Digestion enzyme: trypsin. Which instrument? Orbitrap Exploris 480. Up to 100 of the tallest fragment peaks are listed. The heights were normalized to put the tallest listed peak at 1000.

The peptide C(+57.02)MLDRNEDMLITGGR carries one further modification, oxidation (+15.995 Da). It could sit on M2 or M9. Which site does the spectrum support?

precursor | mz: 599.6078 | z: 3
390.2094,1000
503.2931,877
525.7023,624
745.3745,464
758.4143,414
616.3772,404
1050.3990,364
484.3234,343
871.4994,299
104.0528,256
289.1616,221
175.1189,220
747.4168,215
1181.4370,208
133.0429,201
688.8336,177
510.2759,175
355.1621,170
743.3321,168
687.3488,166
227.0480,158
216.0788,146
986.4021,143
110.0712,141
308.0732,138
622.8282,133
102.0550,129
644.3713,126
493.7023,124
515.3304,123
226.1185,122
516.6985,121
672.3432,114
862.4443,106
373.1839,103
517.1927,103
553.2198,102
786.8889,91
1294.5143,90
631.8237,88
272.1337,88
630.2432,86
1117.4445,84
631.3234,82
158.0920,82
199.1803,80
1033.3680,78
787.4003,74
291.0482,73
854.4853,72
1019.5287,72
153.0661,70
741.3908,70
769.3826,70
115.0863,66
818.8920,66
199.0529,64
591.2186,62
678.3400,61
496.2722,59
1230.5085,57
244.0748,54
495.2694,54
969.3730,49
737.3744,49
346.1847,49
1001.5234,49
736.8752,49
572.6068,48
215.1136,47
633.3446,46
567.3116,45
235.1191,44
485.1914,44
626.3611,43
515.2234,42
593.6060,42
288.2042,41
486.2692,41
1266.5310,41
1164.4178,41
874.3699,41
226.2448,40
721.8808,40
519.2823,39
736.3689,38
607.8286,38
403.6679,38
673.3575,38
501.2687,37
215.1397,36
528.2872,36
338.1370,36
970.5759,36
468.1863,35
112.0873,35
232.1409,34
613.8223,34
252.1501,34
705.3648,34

Looking at b8²⁺ at 525.7023, y13²⁺ at 745.3745 and b8 at 1050.3990, the match is with M2, not with M9. The position is M2, as in C(+57.02)M(+15.99)LDRNEDMLITGGR.

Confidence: 99%
Fragment annotation: 102.0550 [Imm-E], 104.0528 [Imm-M], 112.0873 [Imm-R-NH3], 133.0429 [a1], 158.0920 [y1-NH3], 175.1189 [y1], 215.1136 [y2-NH3], 215.1397 [int IT], 232.1409 [y2], 244.0748 [b2-CH4SO], 252.1501 [y5²⁺], 272.1337 [y3-NH3], 289.1616 [y3], 308.0732 [b2], 373.1839 [y4-NH3], 390.2094 [y4], 403.6679 [b6²⁺], 468.1863 [b7²⁺], 486.2692 [y5-NH3], 503.2931 [y5], 515.2234 [int DRNE], 516.6985 [b8-H2O²⁺], 517.1927 [b8-NH3²⁺], 525.7023 [b8²⁺], 591.2186 [b9²⁺], 593.6060 [parent-H2O³⁺], 616.3772 [y6], 631.3234 [y11²⁺], 631.8237 [y11²⁺ iso1], 688.8336 [y12²⁺], 736.3689 [y13-H2O²⁺], 736.8752 [y13-H2O²⁺ iso1], 737.3744 [y13-H2O²⁺ iso2], 745.3745 [y13²⁺], 747.4168 [y7], 786.8889 [y14-CH4SO²⁺], 818.8920 [y14²⁺], 862.4443 [y8], 986.4021 [b8-CH4SO], 1033.3680 [b8-NH3], 1050.3990 [b8], 1117.4445 [b9-CH4SO], 1164.4178 [b9-NH3], 1181.4370 [b9], 1266.5310 [a10], 1294.5143 [b10]